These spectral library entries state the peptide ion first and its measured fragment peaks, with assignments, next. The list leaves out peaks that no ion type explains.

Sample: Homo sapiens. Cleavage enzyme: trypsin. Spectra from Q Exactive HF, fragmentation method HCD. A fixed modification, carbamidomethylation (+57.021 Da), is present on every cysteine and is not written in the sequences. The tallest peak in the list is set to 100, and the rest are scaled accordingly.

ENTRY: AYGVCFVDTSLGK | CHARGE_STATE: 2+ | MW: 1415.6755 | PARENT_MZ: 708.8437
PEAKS
120.08=49.43 F immonium
129.10=52.35 y1-H2O
133.04=17.93 C(cam) immonium
136.08=100.00 Y immonium
147.11=25.67 y1
201.12=24.89 int SL
204.13=22.97 y2
207.11=77.35 a2
235.11=50.60 b2
292.13=80.54 b3
404.25=13.60 y4
505.30=18.04 y5
620.33=27.15 y6
719.40=25.92 y7
866.46=29.57 y8
1026.49=43.91 y9
1182.59=19.96 y11
//
Confidence: high